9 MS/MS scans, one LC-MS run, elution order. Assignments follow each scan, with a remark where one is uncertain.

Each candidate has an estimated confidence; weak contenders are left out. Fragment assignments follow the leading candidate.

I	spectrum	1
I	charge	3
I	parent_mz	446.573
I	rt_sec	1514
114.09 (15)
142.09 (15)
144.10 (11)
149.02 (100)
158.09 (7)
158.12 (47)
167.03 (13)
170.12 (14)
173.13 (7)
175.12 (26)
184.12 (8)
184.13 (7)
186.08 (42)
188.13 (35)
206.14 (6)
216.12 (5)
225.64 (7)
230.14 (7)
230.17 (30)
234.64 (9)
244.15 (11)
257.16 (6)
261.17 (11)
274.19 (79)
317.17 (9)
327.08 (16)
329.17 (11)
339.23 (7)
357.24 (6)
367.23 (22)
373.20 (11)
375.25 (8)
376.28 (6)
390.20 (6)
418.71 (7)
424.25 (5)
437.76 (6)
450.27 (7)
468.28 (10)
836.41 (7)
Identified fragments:
y1-17: 158.09
y1: 175.12
b1(2+): 184.12
b2-18(2+): 225.64
cleaved tag: 230.17
b2(2+): 234.64
y2-17: 257.16
y2: 274.19
a1: 339.23
b1: 367.23
b5(2+): 390.20
b6(2+): 418.71
b2-18: 450.27
b2: 468.28
b6: 836.41
Best match: [+229.1629]-HTVD[-18.0106]DGLDVR [low] / [+229.1629]-HTVDD[-18.0106]GLDVR [low]
The fragments leave the site open.
Neutral mass: 1336.697 Da

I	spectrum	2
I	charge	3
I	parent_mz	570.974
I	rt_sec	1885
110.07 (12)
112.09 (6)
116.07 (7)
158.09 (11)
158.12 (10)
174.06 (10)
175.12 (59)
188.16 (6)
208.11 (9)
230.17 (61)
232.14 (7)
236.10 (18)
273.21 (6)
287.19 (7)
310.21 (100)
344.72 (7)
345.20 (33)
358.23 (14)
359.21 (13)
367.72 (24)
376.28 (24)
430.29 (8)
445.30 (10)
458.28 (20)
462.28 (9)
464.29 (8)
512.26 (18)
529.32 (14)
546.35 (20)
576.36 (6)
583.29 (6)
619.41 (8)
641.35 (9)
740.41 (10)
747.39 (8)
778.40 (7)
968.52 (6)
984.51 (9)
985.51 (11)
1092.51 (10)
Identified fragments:
immonium R-17: 112.09
y1-17: 158.09
y1: 175.12
cleaved tag: 230.17
y3(2+): 310.21
b1: 345.20
y4-17(2+): 359.21
y4(2+): 367.72
a2: 430.29
SK[+229.1629] internal: 445.30
b2: 458.28
b3: 529.32
y7-17(2+): 583.29
y3: 619.41
b4: 747.39
b7: 1092.51
Best match: [+229.1629]-DIAW[+31.9898]TEDSK[+229.1629]R [fairly high]
Elemental formula: C68[13C]8H121N17[15N]2O25 | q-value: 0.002 | Neutral mass: 1709.900 Da

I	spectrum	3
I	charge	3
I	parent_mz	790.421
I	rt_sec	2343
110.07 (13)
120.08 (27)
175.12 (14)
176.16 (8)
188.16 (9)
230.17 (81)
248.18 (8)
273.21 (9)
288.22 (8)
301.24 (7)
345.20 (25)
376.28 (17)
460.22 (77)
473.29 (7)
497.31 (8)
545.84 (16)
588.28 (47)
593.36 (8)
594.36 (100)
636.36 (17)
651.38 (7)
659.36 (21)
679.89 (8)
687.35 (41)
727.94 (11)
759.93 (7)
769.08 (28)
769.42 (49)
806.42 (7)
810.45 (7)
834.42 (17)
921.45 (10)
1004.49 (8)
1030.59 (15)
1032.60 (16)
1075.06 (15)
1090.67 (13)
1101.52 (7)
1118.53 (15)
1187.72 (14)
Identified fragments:
immonium F: 120.08
cleaved tag: 230.17
b1: 345.20
y1: 376.28
b2: 460.22
y2: 473.29
y4(2+): 497.31
y5(2+): 545.84
b3: 588.28
y6(2+): 594.36
y3: 636.36
y7(2+): 651.38
a4: 659.36
b4: 687.35
p-64(3+): 769.08
p-64(3+) 13C: 769.42
a5: 806.42
b5: 834.42
b6: 921.45
b7-64: 1004.49
y5: 1090.67
b8-64: 1118.53
y6: 1187.72
Best match: [+229.1629]-DDQVFSM[+15.9949]NPPK[+229.1629]YD[-18.0106]K[+229.1629] [fairly high]
Elemental formula: C98[13C]12H168N21[15N]3O31S | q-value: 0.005 | Neutral mass: 2368.241 Da

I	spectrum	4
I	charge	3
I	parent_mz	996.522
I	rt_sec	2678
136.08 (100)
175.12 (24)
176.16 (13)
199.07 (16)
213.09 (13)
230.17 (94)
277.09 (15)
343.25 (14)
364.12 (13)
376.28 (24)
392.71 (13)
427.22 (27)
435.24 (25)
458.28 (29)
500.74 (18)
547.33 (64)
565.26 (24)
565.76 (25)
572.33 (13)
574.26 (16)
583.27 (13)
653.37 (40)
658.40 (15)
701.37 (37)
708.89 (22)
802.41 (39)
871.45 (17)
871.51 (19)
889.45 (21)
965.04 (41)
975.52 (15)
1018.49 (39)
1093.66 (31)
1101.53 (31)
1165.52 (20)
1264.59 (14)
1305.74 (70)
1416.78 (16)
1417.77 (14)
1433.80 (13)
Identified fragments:
immonium Y: 136.08
y1: 175.12
PD internal: 213.09
cleaved tag: 230.17
EM[+15.9949] internal: 277.09
SEM[+15.9949] internal: 364.12
b5-18(2+): 392.71
y3: 435.24
b1: 458.28
b7-18(2+): 500.74
y7(2+): 547.33
b3: 572.33
b8-18(2+): 574.26
b8(2+): 583.27
y9(2+): 653.37
b4: 701.37
y10-17(2+): 708.89
b5: 802.41
PDTSIK[+229.1629] internal: 871.51
b6: 889.45
b7: 1018.49
y7: 1093.66
b8-64: 1101.53
b8: 1165.52
b9-64: 1264.59
y9: 1305.74
y10: 1433.80
Best match: [+229.1629]-K[+100.0160]GGETSEM[+15.9949]YLIQPDTSIK[+229.1629]PYR [fairly high]
Elemental formula: C126[13C]8H213N29[15N]2O43S | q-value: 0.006 | Neutral mass: 2986.544 Da

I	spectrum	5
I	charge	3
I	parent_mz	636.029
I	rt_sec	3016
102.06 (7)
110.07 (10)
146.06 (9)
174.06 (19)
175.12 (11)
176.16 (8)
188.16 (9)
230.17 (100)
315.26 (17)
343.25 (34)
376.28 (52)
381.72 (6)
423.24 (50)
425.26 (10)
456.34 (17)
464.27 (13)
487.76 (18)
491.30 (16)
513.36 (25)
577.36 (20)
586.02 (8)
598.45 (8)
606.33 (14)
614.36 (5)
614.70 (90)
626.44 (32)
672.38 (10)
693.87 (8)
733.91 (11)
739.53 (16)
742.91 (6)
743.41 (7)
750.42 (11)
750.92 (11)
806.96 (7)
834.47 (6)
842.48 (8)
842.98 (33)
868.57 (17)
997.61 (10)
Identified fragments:
immonium E: 102.06
cleaved tag: 230.17
a1: 315.26
b1: 343.25
y1: 376.28
y4(2+): 381.72
b2: 456.34
y2: 491.30
b3: 513.36
a4: 598.45
y3: 606.33
p-64(3+): 614.70
b4: 626.44
b5: 739.53
b6: 868.57
b7: 997.61
Best match: [+229.1629]-LLGLLEEM[+15.9949]RDDK[+229.1629] [high]
Elemental formula: C77[13C]8H146N18[15N]2O26S | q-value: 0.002 | Neutral mass: 1905.065 Da

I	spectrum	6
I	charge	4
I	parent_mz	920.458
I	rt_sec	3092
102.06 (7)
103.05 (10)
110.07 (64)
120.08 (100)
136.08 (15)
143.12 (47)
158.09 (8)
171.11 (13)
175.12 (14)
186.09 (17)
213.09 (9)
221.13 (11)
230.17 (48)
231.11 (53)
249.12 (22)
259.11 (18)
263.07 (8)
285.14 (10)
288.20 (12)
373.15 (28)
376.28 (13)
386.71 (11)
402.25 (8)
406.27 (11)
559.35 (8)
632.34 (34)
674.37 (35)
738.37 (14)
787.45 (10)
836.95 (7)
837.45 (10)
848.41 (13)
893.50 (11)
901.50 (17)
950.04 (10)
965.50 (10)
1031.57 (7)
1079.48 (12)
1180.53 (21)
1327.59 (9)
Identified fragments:
immonium E: 102.06
immonium H: 110.07
immonium F: 120.08
immonium Y: 136.08
y1-17: 158.09
y1: 175.12
PD internal: 213.09
FT-28 internal: 221.13
cleaved tag: 230.17
FT-18 internal: 231.11
FT internal: 249.12
HF internal: 285.14
y2: 288.20
y3: 402.25
b3-64: 559.35
y5: 632.34
b4-64: 674.37
b4: 738.37
b5-64: 787.45
y7: 848.41
b6-64: 901.50
b6: 965.50
y9: 1079.48
y10: 1180.53
y11: 1327.59
Best match: [+229.1629]-M[+15.9949]FVDLNPDSDK[+229.1629]IIYSHFTC[+57.0215]ATDTENIR isolated at M+2 [fairly high]
Elemental formula: C155[13C]8H252N38[15N]2O52S2 | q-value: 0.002 | Neutral mass: 3677.803 Da (M+2 peak)

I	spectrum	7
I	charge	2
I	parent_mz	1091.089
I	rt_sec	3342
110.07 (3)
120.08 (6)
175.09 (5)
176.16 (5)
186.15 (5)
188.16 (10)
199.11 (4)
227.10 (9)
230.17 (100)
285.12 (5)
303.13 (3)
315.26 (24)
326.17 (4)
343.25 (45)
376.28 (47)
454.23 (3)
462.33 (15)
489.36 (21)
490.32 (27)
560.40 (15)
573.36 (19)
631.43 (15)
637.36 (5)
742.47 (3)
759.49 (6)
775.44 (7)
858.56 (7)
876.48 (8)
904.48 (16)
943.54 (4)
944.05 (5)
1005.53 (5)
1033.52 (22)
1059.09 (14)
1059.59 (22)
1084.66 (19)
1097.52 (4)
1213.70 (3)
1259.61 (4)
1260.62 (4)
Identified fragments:
immonium F: 120.08
EP-28 internal: 199.11
EP internal: 227.10
cleaved tag: 230.17
a1: 315.26
PEV internal: 326.17
b1: 343.25
y1: 376.28
PEVQ internal: 454.23
a2: 462.33
y2: 489.36
b2: 490.32
y3: 560.40
b3-64: 573.36
y4: 631.43
b3: 637.36
y5-17: 742.47
y5: 759.49
b4-64: 775.44
y6: 858.56
b5-64: 904.48
b6-64: 1033.52
p-64(2+): 1059.09
p-64(2+) 13C: 1059.59
y8: 1084.66
b6: 1097.52
y9: 1213.70
Best match: [+229.1629]-LFM[+15.9949]W[+15.9949]EEPEVQAALK[+229.1629] [medium]
Neutral mass: 2180.163 Da

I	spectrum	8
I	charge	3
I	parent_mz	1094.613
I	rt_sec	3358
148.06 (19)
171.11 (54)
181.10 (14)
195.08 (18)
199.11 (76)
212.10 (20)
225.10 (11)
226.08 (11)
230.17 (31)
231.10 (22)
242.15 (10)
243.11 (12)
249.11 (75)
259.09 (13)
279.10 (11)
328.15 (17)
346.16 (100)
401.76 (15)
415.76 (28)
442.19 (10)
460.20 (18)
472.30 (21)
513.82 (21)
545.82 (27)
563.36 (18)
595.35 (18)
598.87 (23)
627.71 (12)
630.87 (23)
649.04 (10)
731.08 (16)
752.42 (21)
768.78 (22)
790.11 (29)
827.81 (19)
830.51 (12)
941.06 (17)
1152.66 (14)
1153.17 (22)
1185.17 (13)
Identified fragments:
y1: 148.06
VA internal: 171.11
PT-18 internal: 181.10
PT internal: 199.11
NP internal: 212.10
cleaved tag: 230.17
y2-18: 231.10
IQ internal: 242.15
QN internal: 243.11
y2: 249.11
DY internal: 279.10
y3-18: 328.15
y3: 346.16
b3(2+): 415.76
y4-18: 442.19
y4: 460.20
b4(2+): 472.30
b5(2+): 545.82
b6(2+): 595.35
b7(2+): 630.87
b3: 830.51
Best match: [+229.1629]-K[+229.1629]NEIM[+15.9949]VAPDK[+229.1629]DYFLIVIQNPTE isolated at M+1 [fairly high]
Elemental formula: C141[13C]12H245N30[15N]3O43S | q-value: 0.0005 | Neutral mass: 3280.817 Da (M+1 peak)

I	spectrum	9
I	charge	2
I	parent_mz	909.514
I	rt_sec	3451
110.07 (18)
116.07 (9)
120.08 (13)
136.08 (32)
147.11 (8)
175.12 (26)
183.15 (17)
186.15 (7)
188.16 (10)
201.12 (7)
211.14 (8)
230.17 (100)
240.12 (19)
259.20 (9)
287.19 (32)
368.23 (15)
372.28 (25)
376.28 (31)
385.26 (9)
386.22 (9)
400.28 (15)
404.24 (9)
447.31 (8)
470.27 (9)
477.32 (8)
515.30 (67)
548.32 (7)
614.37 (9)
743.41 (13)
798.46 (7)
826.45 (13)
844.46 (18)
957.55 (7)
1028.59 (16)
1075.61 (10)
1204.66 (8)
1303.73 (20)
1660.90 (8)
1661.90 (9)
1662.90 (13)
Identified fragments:
immonium Y: 136.08
y1: 175.12
PI-28 internal: 183.15
PI internal: 211.14
cleaved tag: 230.17
a1: 259.20
b1: 287.19
y3-17: 368.23
a2: 372.28
y3: 385.26
b2: 400.28
b3: 515.30
y4: 548.32
b4: 614.37
b5: 743.41
b6-18: 826.45
b6: 844.46
b7: 957.55
b8: 1028.59
y9: 1075.61
y10: 1204.66
y11: 1303.73
Best match: [+229.1629]-GIDVETIAE[+14.0157]VYPIR [fairly high]
Elemental formula: C80[13C]4H137N18[15N]O25 | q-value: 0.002 | Neutral mass: 1817.013 Da

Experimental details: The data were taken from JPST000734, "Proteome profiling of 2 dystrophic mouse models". Source species: Mus musculus. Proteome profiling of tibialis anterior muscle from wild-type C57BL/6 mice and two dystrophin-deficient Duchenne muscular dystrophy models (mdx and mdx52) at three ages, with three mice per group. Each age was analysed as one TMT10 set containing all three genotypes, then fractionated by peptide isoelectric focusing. Experimental condition: strain: C57BL/6 background; material: tibialis anterior muscle; health: mixed: healthy and Duchenne muscular dystrophy models; multiplexed genotypes: wild type, mdx, mdx52 (3 mice each); fraction: IEF fraction 39. The digest was prepared with trypsin. The mass spectrometer used was Q Exactive, with HCD as the fragmentation method.